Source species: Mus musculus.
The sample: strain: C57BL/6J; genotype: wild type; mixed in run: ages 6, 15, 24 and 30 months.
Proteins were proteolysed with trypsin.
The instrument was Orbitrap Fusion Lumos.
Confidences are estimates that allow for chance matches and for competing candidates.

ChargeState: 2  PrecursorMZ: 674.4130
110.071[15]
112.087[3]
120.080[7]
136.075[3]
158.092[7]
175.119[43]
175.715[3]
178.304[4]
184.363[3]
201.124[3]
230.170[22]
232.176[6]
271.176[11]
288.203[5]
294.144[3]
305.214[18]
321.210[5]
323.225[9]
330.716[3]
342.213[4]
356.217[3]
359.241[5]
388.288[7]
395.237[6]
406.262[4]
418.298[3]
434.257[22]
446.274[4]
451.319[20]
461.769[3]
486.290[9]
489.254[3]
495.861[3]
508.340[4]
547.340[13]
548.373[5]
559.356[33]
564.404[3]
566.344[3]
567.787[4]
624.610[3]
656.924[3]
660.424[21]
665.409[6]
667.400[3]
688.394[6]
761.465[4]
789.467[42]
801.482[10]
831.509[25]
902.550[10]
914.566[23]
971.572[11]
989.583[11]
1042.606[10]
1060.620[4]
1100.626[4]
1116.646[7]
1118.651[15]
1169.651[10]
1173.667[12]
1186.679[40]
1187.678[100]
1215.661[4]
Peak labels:
175.119  y1
288.203  y2
359.241  y3
446.274  y4
559.356  y5
688.394  y6
801.482  y7
914.566  y8
434.257  b1
547.340  b2
660.424  b3
789.467  b4
902.550  b5
989.583  b6
1060.620  b7
158.092  y1-NH3
271.176  y2-NH3
342.213  y3-NH3
971.572  b6-H2O
1042.606  b7-H2O
406.262  a1
665.409  p-H2O++
201.124  int(LS)
356.217  int(ILE)
112.087  immonium R-NH3
305.214  intact tag
ID: (tmtpro)-EILELSALR [0.99]
Mods: a TMTpro tag on the N-terminus
Molecular formula: C54[13C]7H107N13[15N]2O18
Theoretical neutral mass: 1346.8094 Da
Share of listed intensity explained: 46%
Bonds covered: 8 of 8
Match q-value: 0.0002
Taxon: Mus musculus
Precursor neutral mass: 1346.811 Da
Order taken from the database: none